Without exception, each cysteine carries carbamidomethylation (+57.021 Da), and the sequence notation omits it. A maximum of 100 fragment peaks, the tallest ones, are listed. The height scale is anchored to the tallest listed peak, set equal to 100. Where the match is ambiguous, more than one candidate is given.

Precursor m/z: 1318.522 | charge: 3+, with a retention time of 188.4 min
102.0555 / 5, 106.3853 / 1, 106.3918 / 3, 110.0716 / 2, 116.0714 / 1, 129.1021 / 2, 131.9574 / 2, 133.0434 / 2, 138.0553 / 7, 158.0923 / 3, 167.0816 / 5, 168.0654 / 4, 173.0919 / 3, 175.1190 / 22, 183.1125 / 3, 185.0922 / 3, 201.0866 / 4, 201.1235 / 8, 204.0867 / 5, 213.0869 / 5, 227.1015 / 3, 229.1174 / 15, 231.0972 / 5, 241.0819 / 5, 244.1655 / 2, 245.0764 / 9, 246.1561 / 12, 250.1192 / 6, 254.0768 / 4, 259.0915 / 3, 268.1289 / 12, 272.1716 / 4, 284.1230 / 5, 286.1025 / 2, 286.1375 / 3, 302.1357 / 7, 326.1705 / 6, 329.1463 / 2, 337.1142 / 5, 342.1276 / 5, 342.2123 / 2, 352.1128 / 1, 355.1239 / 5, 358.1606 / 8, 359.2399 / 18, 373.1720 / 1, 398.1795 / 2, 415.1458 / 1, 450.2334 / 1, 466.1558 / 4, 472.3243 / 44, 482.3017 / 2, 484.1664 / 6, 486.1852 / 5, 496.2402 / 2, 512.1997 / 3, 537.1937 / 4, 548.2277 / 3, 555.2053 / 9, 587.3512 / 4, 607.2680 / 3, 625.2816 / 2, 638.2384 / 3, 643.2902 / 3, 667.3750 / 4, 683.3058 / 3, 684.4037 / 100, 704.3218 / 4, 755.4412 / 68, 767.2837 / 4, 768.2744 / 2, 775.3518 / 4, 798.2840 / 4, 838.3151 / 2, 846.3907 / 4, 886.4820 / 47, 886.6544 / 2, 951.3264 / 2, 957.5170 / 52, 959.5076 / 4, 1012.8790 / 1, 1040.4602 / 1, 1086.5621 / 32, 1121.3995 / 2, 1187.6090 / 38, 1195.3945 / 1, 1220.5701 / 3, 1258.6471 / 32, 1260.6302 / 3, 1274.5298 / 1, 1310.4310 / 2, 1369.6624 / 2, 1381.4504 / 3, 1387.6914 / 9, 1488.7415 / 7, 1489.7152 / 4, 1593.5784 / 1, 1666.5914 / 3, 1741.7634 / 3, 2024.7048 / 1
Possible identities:
1. IDEPSTPYHSM(+15.99)M(+15.99)GDDEDACS(+79.97)DTEATEAMAPDILAR [very likely]
2. IDEPSTPYHS(+79.97)M(+15.99)M(+15.99)GDDEDACSDTEATEAMAPDILAR [long shot]
PTMs: oxidation on M11, oxidation on M12 and phosphorylation on S20
Molecular formula: C156H242N41O69PS4
Theoretical neutral mass: 3952.5308 Da
Intensity explained: 78%
Protein: Protein phosphatase inhibitor 2 (PPP1R2, P41236)
Location: 68-102
Taxon: Homo sapiens
Measured neutral mass: 3952.544 Da
Matched peaks (top candidate): 102.0555 immonium E, 110.0716 immonium H, 133.0434 immonium C(cam), 158.0923 y1-NH3, 167.0816 int PS-H2O, 173.0919 int AT, 175.1190 y1, 185.0922 int PS, 201.0866 int EA, 201.1235 a2, 213.0869 int PD, 227.1015 int EP, 229.1174 b2, 231.0972 int TE, 245.0764 int DE, 246.1561 y2, 268.1289 int PST-H2O, 284.1230 int APD, 286.1375 int PST, 302.1357 int TEA, 326.1705 int PDI, 342.1276 int DEP, 342.2123 y3-NH3, 358.1606 b3, 359.2399 y3, 373.1720 int ATEA, 398.1795 int PYH, 472.3243 y4, 587.3512 y5, 625.2816 b6-H2O, 643.2902 b6, 667.3750 y6-NH3, 684.4037 y6, 755.4412 y7, 886.4820 y8, 957.5170 y9, 1040.4602 b9, 1086.5621 y10, 1187.6090 y11, 1258.6471 y12, 1274.5298 b11, 1387.6914 y13, 1488.7415 y14

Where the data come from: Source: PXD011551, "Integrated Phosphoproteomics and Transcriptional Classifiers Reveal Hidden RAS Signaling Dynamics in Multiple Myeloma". The sample analysed here came from Homo sapiens. Sample details: health: multiple myeloma; strain: AMO-1; extract: phosphopeptide enrichment (Fe3+-IMAC). The proteins were cleaved with trypsin. Instrument and fragmentation method: Q Exactive Plus, HCD.